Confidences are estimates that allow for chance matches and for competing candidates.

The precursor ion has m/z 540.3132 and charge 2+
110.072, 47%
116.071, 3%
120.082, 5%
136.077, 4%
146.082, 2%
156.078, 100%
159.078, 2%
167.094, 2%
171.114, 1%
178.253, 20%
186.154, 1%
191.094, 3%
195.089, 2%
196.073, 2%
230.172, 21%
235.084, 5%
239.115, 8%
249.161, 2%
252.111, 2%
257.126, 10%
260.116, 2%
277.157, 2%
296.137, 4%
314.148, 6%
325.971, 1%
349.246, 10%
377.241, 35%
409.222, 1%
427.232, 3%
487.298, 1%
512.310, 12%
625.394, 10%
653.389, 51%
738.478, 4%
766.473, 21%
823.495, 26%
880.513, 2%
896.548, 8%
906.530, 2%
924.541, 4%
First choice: [TMT6plex]-FYLLGTH [near certain]
Modifications: a TMT 6/10/11-plex tag on the N-terminus
Chemical formula: C50[13C]4H79N10[15N]O12
Monoisotopic mass: 1078.6014 Da
Share of listed intensity explained: 89%
Bonds covered: 5 of 6
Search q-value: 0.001
Protein's organism: Desulfitobacterium hafniense
Observed mass: 1078.612 Da
Cleavage: one end was not made by the enzyme
Residues the ladder does not order: Y2-L3
Fragment matches:
110.072, 47% (imm. H)
116.071, 3% (n/a)
120.082, 5% (imm. F)
136.077, 4% (imm. Y)
146.082, 2% (n/a)
156.078, 100% (y(1))
159.078, 2% (internal-GT)
167.094, 2% (n/a)
171.114, 1% (internal-LG)
178.253, 20% (n/a)
186.154, 1% (n/a)
191.094, 3% (n/a)
195.089, 2% (n/a)
196.073, 2% (n/a)
230.172, 21% (whole tag)
235.084, 5% (n/a)
239.115, 8% (y(2)-H2O)
249.161, 2% (internal-YL-CO)
252.111, 2% (n/a)
257.126, 10% (y(2))
260.116, 2% (n/a)
277.157, 2% (internal-YL)
296.137, 4% (y(3)-H2O)
314.148, 6% (y(3))
325.971, 1% (n/a)
349.246, 10% (a(1))
377.241, 35% (b(1))
409.222, 1% (y(4)-H2O)
427.232, 3% (y(4))
487.298, 1% (n/a)
512.310, 12% (a(2))
625.394, 10% (a(3))
653.389, 51% (b(3))
738.478, 4% (a(4))
766.473, 21% (b(4))
823.495, 26% (b(5))
880.513, 2% (n/a)
896.548, 8% (a(6))
906.530, 2% (b(6)-H2O)
924.541, 4% (b(6))

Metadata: Taxon: Desulfitobacterium hafniense DCB-2. Sample conditions: strain: DCB-2; material: cells; extract: OFF-Gel peptide fraction; fraction: 10. Proteolysis: trypsin. Spectra from Orbitrap Fusion Lumos, fragmentation method HCD.